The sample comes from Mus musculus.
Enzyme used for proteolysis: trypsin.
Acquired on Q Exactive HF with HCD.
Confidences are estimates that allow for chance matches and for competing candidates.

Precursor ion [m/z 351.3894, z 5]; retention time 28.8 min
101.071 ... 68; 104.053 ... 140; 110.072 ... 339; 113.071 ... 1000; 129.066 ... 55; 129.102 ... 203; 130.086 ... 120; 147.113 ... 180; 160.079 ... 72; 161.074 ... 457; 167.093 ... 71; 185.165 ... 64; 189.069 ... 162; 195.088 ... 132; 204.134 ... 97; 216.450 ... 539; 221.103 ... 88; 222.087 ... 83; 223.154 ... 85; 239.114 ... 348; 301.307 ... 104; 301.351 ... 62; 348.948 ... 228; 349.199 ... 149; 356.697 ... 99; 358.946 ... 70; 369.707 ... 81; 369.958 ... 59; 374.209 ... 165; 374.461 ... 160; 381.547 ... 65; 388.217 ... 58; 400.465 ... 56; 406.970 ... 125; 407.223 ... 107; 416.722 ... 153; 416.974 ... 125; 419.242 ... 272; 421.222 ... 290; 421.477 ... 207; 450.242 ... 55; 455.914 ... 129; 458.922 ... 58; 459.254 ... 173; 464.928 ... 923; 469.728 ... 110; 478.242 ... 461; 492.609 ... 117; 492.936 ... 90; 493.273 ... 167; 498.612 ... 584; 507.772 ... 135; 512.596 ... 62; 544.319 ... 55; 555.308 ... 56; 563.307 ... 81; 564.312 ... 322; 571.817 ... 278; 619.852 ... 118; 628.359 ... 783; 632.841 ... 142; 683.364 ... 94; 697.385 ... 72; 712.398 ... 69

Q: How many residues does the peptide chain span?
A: 16 residues.

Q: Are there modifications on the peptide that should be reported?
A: No, none to report.

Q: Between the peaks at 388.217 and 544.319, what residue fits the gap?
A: Gap of 156.102 observed, consistent with residue mass 156.101 for arginine (R).

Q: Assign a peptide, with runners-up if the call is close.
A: AGMTHIVREVDRPGSK
Probability correct: 99%

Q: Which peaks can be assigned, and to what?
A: {"147.113": "y1", "388.217": "y4", "544.319": "y5", "571.817": "y10++", "381.547": "y10+++", "628.359": "y11++", "419.242": "y11+++", "464.928": "y12+++", "498.612": "y13+++", "129.066": "b2", "129.102": "y1-H2O", "130.086": "y1-NH3", "563.307": "y10-NH3++", "619.852": "y11-NH3++", "101.071": "a2", "104.053": "immonium M", "110.072": "immonium H"}